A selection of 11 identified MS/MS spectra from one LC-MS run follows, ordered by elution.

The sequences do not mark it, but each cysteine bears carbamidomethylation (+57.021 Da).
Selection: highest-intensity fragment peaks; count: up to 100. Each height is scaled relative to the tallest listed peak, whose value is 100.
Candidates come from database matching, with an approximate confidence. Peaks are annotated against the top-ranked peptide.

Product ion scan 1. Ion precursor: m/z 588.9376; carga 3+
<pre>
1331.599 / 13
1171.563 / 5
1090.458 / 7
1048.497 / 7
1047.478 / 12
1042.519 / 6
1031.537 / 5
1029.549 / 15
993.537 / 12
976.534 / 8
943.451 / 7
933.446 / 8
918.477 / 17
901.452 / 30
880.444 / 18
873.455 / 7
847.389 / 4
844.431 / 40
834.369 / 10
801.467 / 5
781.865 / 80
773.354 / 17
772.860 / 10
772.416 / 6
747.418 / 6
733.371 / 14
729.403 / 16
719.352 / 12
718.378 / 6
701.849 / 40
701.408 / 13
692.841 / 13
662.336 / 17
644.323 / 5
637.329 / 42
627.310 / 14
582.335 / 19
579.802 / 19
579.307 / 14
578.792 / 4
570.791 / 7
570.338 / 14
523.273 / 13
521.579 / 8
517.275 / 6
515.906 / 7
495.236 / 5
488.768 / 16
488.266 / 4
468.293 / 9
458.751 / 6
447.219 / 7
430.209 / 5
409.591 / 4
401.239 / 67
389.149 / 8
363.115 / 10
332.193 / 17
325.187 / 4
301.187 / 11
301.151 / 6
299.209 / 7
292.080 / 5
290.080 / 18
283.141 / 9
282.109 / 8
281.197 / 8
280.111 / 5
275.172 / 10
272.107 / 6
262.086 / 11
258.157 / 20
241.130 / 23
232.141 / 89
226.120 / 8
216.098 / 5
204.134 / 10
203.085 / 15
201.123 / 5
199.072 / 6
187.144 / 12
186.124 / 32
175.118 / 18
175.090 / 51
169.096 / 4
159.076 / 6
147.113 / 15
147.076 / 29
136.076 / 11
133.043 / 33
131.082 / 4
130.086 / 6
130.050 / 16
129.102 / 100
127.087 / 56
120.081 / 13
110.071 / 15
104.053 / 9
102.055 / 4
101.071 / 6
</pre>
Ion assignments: E immonium 102.055, M immonium 104.053, C(cam) immonium 133.043, a2 175.090, y1 175.118, b2 203.085, y2 232.141, b3 363.115, int. CEV 389.149, y7(2+) 401.239, y8(2+) 458.751, y5 517.275, y13(3+) 521.579, y9(2+) 523.273, y10-H2O(2+) 578.792, y11(2+) 637.329, y12-H2O(2+) 692.841, y12(2+) 701.849, y13-H2O(2+) 772.860, y13-NH3(2+) 773.354, y13(2+) 781.865, y7 801.467, y14(2+) 847.389
Putative peptide: AMCEVEEDKRGIDGR
Probability: 0.99
PTMs: only the fixed ones
Chemical formula: C69H117N23O27S2
Theoretical neutral mass: 1763.7931 Da
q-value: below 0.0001
Precursor neutral mass: 1763.791 Da
Order taken from the database: V5-E6, K9-R10, G11-D13
Another precursor seems to contribute: GKLFAPTSTEK/2 at m/z 589.82, with y1 147.113, b2 186.124, b3 299.209, y6 662.336, y7 733.371, y8 880.444

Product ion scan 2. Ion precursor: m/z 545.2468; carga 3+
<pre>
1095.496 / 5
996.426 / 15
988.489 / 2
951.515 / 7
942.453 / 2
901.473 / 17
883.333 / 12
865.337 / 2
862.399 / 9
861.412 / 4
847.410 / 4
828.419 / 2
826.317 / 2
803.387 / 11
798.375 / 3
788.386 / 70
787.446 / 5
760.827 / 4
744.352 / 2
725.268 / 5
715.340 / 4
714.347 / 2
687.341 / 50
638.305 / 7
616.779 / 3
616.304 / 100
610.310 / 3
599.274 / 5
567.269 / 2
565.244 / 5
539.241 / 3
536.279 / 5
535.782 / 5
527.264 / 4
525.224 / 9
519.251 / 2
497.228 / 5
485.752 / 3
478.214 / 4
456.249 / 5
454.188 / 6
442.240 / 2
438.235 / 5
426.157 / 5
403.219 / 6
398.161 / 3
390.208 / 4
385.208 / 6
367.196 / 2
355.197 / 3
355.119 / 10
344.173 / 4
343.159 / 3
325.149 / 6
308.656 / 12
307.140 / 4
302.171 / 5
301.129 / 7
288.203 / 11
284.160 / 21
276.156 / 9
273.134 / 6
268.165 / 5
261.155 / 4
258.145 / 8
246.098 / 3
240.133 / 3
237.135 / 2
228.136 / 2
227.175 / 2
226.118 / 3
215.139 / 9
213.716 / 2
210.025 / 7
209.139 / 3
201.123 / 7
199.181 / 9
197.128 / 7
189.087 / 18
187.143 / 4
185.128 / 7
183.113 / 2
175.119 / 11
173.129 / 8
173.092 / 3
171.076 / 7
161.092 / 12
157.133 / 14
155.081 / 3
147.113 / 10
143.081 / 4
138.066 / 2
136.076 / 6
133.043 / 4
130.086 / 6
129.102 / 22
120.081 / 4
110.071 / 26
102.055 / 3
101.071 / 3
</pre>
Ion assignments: E immonium 102.055, H immonium 110.071, y1-H2O 129.102, y1-NH3 130.086, C(cam) immonium 133.043, y1 147.113, a2 157.133, b2 185.128, y2-H2O 258.145, y2 276.156, b7-H2O(2+) 367.196, y4 478.214, b5 539.241, y5 565.244, a6 610.310, y11(2+) 616.779, b6 638.305, y6 725.268, y14(2+) 760.827, y7 826.317, y8-H2O 865.337, y8 883.333, y9 996.426, y10 1095.496
Putative peptide: LAGCHVIGTCSSDEK
Probability: 0.99
PTMs: only the fixed ones
Chemical formula: C65H108N20O25S2
Theoretical neutral mass: 1632.7236 Da
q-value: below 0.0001
Precursor neutral mass: 1632.719 Da
Order taken from the database: G3-C4, S12-D13

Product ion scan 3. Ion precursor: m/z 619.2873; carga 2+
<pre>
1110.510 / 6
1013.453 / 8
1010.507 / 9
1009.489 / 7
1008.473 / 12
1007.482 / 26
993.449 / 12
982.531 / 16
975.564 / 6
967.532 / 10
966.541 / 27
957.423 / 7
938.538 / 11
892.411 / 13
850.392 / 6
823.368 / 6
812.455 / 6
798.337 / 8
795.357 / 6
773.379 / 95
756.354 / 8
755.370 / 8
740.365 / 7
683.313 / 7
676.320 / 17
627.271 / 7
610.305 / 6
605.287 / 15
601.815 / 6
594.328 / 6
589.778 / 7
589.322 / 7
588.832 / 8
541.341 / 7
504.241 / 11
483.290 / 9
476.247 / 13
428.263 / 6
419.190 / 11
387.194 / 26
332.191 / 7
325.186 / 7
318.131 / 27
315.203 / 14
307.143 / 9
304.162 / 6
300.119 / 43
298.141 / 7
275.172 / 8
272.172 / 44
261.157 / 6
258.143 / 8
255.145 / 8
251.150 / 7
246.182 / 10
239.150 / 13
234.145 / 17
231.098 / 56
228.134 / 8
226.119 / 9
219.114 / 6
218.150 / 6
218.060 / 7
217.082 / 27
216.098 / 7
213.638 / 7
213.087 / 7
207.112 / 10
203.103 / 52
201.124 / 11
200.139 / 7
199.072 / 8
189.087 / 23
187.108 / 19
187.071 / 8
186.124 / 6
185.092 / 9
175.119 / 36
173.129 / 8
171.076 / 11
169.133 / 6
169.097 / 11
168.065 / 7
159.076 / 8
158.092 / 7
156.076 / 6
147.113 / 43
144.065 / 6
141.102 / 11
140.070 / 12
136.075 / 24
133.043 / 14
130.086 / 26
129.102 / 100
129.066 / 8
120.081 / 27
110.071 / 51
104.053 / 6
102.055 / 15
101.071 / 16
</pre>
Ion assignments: E immonium 102.055, F immonium 120.081, y1-H2O 129.102, y1-NH3 130.086, y1 147.113, y2-H2O 200.139, y2-NH3 201.124, a2 203.103, b2-H2O 213.087, y2 218.150, b2 231.098, int. PAE 298.141, b3-H2O 300.119, b3 318.131, y3 332.191, y8(2+) 387.194, y5 476.247, y10(2+) 504.241, y6 605.287, y7 676.320, y8-H2O 755.370, y8-NH3 756.354, y8 773.379, y10 1007.482
Putative peptide: TESFPAEGSNAK
Probability: 0.99
PTMs: none
Chemical formula: C52H80N14O21
Theoretical neutral mass: 1236.5622 Da
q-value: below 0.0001
Precursor neutral mass: 1236.560 Da
Order taken from the database: T1-E2, G8-S9

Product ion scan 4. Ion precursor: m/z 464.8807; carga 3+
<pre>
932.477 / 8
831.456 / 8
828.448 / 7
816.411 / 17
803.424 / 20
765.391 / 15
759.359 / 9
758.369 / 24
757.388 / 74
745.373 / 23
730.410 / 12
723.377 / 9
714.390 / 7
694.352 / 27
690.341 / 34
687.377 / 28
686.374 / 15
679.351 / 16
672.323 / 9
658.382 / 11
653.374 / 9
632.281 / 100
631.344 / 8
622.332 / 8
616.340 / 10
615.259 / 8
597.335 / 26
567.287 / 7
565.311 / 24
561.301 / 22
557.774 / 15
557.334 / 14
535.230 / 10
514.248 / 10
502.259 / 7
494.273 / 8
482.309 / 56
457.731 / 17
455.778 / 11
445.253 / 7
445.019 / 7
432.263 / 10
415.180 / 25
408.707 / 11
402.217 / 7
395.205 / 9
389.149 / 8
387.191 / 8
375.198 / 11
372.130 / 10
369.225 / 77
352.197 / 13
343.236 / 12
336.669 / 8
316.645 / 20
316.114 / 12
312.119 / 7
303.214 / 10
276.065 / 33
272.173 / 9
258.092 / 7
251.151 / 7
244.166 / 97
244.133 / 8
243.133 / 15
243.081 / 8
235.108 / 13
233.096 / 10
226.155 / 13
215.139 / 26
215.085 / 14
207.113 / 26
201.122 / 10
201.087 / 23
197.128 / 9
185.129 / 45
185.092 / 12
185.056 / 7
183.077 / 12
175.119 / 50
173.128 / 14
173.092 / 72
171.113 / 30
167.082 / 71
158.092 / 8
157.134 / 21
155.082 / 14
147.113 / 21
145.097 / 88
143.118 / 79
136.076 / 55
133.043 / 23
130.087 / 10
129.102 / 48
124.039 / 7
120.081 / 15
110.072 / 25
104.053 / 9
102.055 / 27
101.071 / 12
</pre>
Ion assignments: a1 102.055, M immonium 104.053, y1-H2O 129.102, y1-NH3 130.087, y1 147.113, a2 233.096, b2-H2O 243.081, y2 303.214, y5-H2O(2+) 336.669, y6(2+) 402.217, y3 432.263, y7-H2O(2+) 457.731, y8(2+) 502.259, y9-H2O(2+) 557.774, y4 561.301, b10-NH3(2+) 615.259, y5-H2O 672.323, y5 690.341, y6 803.424, y7 932.477
Putative peptide: EMEAELEEERK
Probability: 0.90
PTMs: none
Chemical formula: C56H93N15O24S
Theoretical neutral mass: 1391.6239 Da
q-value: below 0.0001
Precursor neutral mass: 1391.620 Da
Order taken from the database: E1-E3

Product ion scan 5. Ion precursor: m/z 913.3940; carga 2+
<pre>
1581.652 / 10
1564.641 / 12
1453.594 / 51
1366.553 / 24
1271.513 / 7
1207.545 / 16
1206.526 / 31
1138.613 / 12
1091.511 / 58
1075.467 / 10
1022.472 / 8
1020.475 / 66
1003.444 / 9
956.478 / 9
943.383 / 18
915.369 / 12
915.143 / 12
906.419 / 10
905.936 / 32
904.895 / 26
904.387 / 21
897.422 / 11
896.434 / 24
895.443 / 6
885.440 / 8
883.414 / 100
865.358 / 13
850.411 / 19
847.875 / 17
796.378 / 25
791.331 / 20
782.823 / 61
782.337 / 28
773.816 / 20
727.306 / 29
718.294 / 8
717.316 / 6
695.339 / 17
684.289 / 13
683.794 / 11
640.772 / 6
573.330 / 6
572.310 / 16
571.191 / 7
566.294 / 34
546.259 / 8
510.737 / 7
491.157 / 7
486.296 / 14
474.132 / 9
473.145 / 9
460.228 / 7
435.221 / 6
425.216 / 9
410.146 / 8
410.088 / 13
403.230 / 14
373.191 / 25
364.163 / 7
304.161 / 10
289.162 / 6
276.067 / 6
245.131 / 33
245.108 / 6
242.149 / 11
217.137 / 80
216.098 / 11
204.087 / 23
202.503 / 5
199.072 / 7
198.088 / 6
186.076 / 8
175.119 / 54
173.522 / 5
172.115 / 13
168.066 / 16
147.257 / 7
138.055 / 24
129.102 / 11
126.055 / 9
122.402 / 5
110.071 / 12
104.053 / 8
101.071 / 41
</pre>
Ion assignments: Q immonium 101.071, M immonium 104.053, H immonium 110.071, y1 175.119, y2 304.161, y3 403.230, b4 460.228, y8(2+) 510.737, y9(2+) 546.259, y4 566.294, y11(2+) 683.794, y5 695.339, y6 796.378, y7 883.414, parent-H2O(2+) 904.387, parent-NH3(2+) 904.895, b8 943.383, y8-NH3 1003.444, y8 1020.475, y9 1091.511, y10 1206.526, y11 1366.553
Putative peptide: M[Oxidation]LQACDAHSTEYVER
Probability: 0.99
PTMs: oxidation on M1
Chemical formula: C74H116N22O28S2
Theoretical neutral mass: 1824.7771 Da
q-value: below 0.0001
Precursor neutral mass: 1824.773 Da
Order taken from the database: M1-A4

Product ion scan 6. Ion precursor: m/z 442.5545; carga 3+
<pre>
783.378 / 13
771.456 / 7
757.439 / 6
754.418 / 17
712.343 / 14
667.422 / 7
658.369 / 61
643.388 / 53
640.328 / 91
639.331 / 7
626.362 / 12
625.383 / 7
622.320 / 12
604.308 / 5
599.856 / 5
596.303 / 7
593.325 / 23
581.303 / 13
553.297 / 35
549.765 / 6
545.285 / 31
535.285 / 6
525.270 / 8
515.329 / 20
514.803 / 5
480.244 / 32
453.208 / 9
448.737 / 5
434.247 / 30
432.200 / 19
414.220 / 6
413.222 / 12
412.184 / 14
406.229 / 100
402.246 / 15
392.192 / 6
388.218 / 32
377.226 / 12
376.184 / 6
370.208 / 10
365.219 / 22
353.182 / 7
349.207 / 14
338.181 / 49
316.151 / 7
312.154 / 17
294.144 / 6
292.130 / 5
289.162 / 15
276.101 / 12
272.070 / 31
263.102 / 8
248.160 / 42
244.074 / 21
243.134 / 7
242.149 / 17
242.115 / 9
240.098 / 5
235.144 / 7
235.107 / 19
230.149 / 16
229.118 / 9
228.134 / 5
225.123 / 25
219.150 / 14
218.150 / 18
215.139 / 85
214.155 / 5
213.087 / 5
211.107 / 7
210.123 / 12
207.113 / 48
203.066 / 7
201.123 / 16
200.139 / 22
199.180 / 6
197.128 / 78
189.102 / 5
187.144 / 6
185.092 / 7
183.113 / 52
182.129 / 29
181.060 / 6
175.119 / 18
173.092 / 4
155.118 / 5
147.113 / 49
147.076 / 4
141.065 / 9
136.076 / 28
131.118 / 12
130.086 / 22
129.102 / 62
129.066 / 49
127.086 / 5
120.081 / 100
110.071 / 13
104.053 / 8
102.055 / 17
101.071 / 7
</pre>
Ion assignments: a1 101.071, M immonium 104.053, Y immonium 136.076, y1 175.119, a2 200.139, b2-H2O 210.123, b2-NH3 211.107, b2 228.134, y2 338.181, y6(2+) 392.192, b4-H2O 412.184, y7(2+) 448.737, y3 453.208, b5-H2O 525.270, y9(2+) 549.765, y4 581.303, b6-H2O 596.303, y5 712.343, y6 783.378
Putative peptide: QVSDLAMKDYR
Probability: 0.90
PTMs: none
Chemical formula: C56H92N16O19S
Theoretical neutral mass: 1324.6445 Da
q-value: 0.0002
Precursor neutral mass: 1324.642 Da
Order taken from the database: Q1-V2, S3-D4
Another precursor seems to contribute: ELSFGTTK/2 at m/z 441.73, with y1 147.113, b2 243.134, y2 248.160, y3 349.207, y4 406.229, y5 553.297, y6 640.328

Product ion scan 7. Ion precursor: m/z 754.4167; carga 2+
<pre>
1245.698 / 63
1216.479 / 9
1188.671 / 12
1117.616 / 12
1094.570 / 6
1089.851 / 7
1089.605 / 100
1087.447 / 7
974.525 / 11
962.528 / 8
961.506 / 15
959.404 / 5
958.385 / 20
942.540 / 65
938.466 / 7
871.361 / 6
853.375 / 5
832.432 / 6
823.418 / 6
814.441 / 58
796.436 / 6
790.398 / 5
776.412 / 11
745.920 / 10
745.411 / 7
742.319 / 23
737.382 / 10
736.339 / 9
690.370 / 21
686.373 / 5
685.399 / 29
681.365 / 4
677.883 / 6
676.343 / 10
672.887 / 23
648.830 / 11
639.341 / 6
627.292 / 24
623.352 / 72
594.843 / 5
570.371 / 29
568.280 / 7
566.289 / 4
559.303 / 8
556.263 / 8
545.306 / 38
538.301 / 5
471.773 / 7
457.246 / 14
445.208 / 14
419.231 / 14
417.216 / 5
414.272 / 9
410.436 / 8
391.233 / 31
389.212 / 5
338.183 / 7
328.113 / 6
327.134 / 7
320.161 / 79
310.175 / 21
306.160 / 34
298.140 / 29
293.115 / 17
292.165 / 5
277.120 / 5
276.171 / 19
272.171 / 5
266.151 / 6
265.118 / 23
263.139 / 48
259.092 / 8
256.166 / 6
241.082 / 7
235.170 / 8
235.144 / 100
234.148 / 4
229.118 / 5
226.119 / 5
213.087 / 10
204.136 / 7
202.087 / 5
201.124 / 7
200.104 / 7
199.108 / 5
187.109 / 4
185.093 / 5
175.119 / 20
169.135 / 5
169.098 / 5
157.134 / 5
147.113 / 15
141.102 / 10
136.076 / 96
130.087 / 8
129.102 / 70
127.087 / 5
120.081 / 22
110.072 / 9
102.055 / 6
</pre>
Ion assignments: E immonium 102.055, F immonium 120.081, y1-H2O 129.102, y1-NH3 130.087, Y immonium 136.076, y1 147.113, y2-NH3 187.109, y2 204.136, a2 235.144, int. VGV 256.166, b2 263.139, int. FK 276.171, a3 292.165, b3 320.161, a4 391.233, y4 414.272, b4 419.231, y8(2+) 471.773, y9(2+) 545.306, y5 570.371, y10(2+) 594.843, y11(2+) 623.352, y12(2+) 672.887, b12(2+) 681.365, y6 685.399, parent-H2O(2+) 745.411, y7-H2O 796.436, y7 814.441, b8 938.466, y8 942.540, y9 1089.605, b9 1094.570, y10 1188.671, y11 1245.698
Putative peptide: YVGVFKEDRPLGK
Probability: 0.99
PTMs: none
Chemical formula: C70H110N18O19
Theoretical neutral mass: 1506.8195 Da
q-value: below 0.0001
Precursor neutral mass: 1506.819 Da
Order taken from the database: P10-L11

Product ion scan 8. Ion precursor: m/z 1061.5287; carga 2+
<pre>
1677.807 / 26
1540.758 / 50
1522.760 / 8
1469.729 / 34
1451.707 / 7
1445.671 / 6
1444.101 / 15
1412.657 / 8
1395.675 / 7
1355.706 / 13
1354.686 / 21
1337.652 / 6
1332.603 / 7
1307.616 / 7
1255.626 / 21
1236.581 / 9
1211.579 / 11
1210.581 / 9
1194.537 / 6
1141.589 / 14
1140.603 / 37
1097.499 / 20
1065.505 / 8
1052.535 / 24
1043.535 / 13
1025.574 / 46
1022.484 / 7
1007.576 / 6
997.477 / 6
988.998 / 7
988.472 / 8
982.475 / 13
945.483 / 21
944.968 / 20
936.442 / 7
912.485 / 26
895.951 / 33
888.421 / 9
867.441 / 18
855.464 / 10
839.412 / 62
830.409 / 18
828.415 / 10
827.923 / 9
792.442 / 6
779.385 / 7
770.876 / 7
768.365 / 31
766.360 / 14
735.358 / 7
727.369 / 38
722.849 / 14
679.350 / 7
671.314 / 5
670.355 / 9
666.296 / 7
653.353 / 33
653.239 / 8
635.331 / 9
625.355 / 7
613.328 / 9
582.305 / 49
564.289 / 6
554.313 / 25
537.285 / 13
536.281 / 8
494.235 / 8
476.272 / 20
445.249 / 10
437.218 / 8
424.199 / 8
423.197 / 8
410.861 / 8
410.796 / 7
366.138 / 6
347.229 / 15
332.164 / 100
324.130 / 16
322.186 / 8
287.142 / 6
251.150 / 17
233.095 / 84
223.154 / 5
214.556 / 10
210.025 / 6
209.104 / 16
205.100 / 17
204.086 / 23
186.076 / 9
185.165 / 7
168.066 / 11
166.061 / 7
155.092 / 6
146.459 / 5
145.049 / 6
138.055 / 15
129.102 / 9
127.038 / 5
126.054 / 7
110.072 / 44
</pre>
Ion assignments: H immonium 110.072, y1-H2O 129.102, a2 205.100, int. HA 209.104, int. IH-CO 223.154, b2 233.095, int. IH 251.150, int. IHA 322.186, int. HAD 324.130, b3 332.164, y3 347.229, int. HADV 423.197, b4 445.249, y4 476.272, a5 554.313, b5-H2O 564.289, b5 582.305, y5 613.328, b6-H2O 635.331, b6 653.353, y6 670.355, y7 727.369, y14(2+) 735.358, b7 768.365, y15(2+) 770.876, y16-H2O(2+) 830.409, y16(2+) 839.412, y8 855.464, b8 867.441, b17(2+) 888.421, y17(2+) 895.951, y9 912.485, b18-NH3(2+) 936.442, b18(2+) 944.968, y18(2+) 945.483, b9 982.475, b19(2+) 988.472, y10-H2O 1007.576, y10 1025.574, parent-H2O(2+) 1052.535, b10 1097.499, y11 1140.603, b11 1210.581, b11 isotope 1211.579, y12 1255.626, y13-NH3 1337.652, y13 1354.686, b13 1395.675, y14-H2O 1451.707, y14 1469.729, y15-H2O 1522.760, y15 1540.758, y16 1677.807
Putative peptide: TMVIHADVDDLGKGGHELSK
Probability: 0.99
PTMs: none
Chemical formula: C90H148N26O31S
Theoretical neutral mass: 2121.0525 Da
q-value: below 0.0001
Precursor neutral mass: 2121.043 Da
Order taken from the database: T1-M2

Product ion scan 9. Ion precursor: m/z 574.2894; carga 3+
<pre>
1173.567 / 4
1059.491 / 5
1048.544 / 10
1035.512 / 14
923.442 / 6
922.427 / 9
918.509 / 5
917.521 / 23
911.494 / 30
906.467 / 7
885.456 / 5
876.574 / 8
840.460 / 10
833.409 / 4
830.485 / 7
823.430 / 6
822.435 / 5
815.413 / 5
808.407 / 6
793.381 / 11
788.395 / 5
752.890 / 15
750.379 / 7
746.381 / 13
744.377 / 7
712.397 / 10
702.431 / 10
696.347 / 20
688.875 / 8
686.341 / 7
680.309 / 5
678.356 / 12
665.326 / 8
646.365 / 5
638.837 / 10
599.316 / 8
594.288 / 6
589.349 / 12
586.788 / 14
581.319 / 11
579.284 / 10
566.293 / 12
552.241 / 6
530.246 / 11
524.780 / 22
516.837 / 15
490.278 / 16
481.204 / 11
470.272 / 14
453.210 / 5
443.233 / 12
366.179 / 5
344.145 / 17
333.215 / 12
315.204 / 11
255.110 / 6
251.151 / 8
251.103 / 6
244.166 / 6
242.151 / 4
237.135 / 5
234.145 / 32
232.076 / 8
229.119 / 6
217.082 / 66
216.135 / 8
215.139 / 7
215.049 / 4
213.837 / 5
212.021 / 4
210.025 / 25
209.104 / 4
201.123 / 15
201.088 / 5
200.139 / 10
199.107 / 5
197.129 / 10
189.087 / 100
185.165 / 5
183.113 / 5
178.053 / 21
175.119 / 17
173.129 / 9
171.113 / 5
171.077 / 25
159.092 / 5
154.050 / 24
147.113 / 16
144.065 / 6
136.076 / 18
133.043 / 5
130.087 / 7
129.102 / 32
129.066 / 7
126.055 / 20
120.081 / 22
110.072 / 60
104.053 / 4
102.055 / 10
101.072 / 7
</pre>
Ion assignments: Q immonium 101.072, E immonium 102.055, H immonium 110.072, y1-H2O 129.102, y1-NH3 130.087, y1 147.113, a2 189.087, int. ID-CO 201.123, int. HA 209.104, y2-H2O 216.135, b2 217.082, int. ID 229.119, y2 234.145, int. HV 237.135, int. QI 242.151, int. LH 251.151, y3-H2O 315.204, y3 333.215, int. IDD 344.145, int. DLH 366.179, int. EHVS 453.210, y4 470.272, int. DDLH 481.204, y9(2+) 524.780, y10(2+) 581.319, y5 599.316, y11(2+) 638.837, y12(2+) 696.347, y6 712.397, y13-NH3(2+) 744.377, y13(2+) 752.890, y14-H2O(2+) 808.407, y7-NH3 823.430, y7 840.460, y8 911.494, y9 1048.544
Putative peptide: SEIDDLHAQIEHVSK
Probability: 0.99
PTMs: none
Chemical formula: C73H117N21O27
Theoretical neutral mass: 1719.8428 Da
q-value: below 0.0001
Precursor neutral mass: 1719.846 Da
Order taken from the database: S1-E2

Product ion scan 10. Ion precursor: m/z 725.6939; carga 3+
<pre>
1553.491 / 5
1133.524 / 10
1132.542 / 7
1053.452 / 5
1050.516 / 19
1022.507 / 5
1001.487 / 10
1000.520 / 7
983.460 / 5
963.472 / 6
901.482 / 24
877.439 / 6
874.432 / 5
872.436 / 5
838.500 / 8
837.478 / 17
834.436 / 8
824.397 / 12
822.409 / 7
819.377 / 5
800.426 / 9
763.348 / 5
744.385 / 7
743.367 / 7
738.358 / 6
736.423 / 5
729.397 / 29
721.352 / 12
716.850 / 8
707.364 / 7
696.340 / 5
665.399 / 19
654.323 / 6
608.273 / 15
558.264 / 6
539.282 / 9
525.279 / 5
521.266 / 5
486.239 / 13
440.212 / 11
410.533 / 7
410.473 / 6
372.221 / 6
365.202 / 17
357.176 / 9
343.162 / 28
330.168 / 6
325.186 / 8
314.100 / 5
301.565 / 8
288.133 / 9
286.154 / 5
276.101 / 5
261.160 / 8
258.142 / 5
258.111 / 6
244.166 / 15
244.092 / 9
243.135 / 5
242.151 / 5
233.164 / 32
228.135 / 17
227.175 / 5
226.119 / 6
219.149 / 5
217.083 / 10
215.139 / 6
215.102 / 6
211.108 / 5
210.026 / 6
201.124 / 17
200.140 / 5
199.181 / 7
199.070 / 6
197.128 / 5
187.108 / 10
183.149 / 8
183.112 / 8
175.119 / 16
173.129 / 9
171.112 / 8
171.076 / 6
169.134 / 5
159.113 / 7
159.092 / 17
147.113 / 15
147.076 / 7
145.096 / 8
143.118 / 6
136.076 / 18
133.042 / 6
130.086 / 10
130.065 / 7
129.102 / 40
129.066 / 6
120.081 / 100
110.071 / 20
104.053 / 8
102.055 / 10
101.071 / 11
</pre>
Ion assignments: Q immonium 101.071, M immonium 104.053, y1-H2O 129.102, y1-NH3 130.086, y1 147.113, W immonium 159.092, a2 200.140, b2-NH3 211.108, int. GAP 226.119, b2 228.135, y2 244.166, int. M[Oxidation]GA 276.101, int. DIT 330.168, b3 343.162, int. QDI 357.176, y7(2+) 365.202, y4 372.221, int. PLM[Oxidation]GA 486.239, b5-H2O 539.282, y7-CH4SO 665.399, y14(2+) 716.850, y7 729.397, b6 743.367, y8 800.426, y9-CH4SO 837.478, y9 901.482
Putative peptide: VQDITWTDDTVTAPLM[Oxidation]GAPK
Probability: 0.90
PTMs: oxidation on M16
Chemical formula: C95H151N23O33S
Theoretical neutral mass: 2174.0565 Da
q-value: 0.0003
Precursor neutral mass: 2174.060 Da
Order taken from the database: V1-Q2, I4-W6, T7-V11, P14-M16, G17-A18

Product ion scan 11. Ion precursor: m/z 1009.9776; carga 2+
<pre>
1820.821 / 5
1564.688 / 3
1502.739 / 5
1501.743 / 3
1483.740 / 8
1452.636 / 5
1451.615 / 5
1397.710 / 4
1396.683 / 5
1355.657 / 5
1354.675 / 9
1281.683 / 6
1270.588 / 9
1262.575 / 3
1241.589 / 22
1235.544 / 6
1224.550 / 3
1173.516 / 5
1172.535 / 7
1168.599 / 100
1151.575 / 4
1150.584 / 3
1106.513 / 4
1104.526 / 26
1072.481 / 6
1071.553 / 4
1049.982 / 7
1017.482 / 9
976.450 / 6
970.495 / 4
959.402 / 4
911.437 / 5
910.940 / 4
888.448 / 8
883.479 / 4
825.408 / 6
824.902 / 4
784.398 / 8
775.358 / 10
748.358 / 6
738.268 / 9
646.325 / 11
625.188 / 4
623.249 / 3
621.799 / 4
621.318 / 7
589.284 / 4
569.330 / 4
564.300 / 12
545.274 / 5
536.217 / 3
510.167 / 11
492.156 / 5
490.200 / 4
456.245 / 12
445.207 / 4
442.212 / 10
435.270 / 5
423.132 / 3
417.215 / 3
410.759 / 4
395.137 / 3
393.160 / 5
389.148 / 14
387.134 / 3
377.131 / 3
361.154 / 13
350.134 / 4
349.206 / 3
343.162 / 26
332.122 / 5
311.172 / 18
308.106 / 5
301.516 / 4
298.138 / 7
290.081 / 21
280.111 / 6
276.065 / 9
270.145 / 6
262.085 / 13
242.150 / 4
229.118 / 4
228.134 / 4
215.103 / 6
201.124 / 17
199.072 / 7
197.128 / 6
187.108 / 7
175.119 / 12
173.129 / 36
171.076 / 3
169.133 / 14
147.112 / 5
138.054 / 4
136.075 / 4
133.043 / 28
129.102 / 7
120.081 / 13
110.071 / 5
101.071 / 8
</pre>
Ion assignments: F immonium 120.081, C(cam) immonium 133.043, Y immonium 136.075, y1 175.119, a2 201.124, b2 229.118, int. FSD-H2O 332.122, int. FSD 350.134, a3 361.154, b3 389.148, int. CFS 395.137, int. DCF 423.132, y3 435.270, int. DCFS 510.167, b4 536.217, b5 623.249, y6 784.398, y8 970.495, y9 1071.553, y10-H2O 1150.584, y10-NH3 1151.575, y10 1168.599, y11 1281.683, y13 1483.740
Putative peptide: IDCFSDIPTSVYGEFLR
Probability: 0.99
PTMs: only the fixed ones
Chemical formula: C91H135N21O29S
Theoretical neutral mass: 2017.9455 Da
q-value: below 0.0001
Precursor neutral mass: 2017.941 Da
Order taken from the database: I1-D2, S10-V11, Y12-E14, F15-L16

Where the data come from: Sample source (organism): Dreissena rostriformis bugensis. Conditions of this sample: material: digestive gland. The protein sample was treated with trypsin for digestion. The peptides were measured on Q Exactive HF-X.